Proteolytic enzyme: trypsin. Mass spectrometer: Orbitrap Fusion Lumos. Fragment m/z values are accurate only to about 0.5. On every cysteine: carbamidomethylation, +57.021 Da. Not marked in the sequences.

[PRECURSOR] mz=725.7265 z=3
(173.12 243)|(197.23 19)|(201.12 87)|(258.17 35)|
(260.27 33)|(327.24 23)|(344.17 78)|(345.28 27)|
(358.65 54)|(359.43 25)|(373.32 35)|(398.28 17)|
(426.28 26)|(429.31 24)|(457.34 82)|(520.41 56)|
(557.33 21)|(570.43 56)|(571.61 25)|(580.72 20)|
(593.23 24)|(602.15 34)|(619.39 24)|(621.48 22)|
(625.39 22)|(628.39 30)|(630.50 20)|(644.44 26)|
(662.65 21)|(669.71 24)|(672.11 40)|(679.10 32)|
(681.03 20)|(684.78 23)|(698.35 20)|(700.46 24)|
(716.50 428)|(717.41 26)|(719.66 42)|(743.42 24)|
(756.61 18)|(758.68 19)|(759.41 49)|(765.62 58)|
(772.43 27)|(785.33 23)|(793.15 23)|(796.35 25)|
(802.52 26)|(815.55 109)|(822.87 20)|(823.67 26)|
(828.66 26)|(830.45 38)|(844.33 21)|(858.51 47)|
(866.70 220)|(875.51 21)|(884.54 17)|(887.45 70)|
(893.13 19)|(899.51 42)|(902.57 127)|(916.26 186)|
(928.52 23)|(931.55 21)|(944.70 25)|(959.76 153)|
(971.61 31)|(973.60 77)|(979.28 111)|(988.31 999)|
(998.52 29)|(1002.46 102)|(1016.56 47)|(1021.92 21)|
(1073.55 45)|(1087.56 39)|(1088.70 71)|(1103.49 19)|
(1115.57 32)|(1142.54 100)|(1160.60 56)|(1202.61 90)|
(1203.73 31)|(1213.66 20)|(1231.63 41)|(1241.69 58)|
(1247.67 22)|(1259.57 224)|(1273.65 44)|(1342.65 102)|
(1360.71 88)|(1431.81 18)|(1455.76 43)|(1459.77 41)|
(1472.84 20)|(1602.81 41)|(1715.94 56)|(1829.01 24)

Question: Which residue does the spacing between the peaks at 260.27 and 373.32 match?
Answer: Here the gap is 113.05, a match for leucine or isoleucine (L/I) with its residue mass of 113.08.

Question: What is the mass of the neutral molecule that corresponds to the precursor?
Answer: The expression (m/z − 1.00728) × 3 evaluates to 2174.158 Da.

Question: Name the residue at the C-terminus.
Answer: Lysine (K).

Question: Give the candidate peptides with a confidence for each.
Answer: SLGSVSDRVADDASVPVFLIK - confident

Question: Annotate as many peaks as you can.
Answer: a2 (173.12) | b2 (201.12) | b3 (258.17) | y2 (260.27) | b4-H2O (327.24) | y3 (373.32) | b5-H2O (426.28) | y4 (520.41) | y5 (619.39) | y6 (716.50) | y6 13C (717.41) | y14 2+ (765.62) | b8 (802.52) | y7 (815.55) | b17 2+ (828.66) | y16 2+ (866.70) | y8 (902.57) | y17 2+ (916.26) | y18 2+ (959.76) | y9 (973.60) | y19-H2O 2+ (979.28) | y19 2+ (988.31) | b11 (1087.56) | y10 (1088.70) | b12 (1202.61) | b13 (1273.65) | b14-H2O (1342.65) | b14 (1360.71) | b15 (1459.77)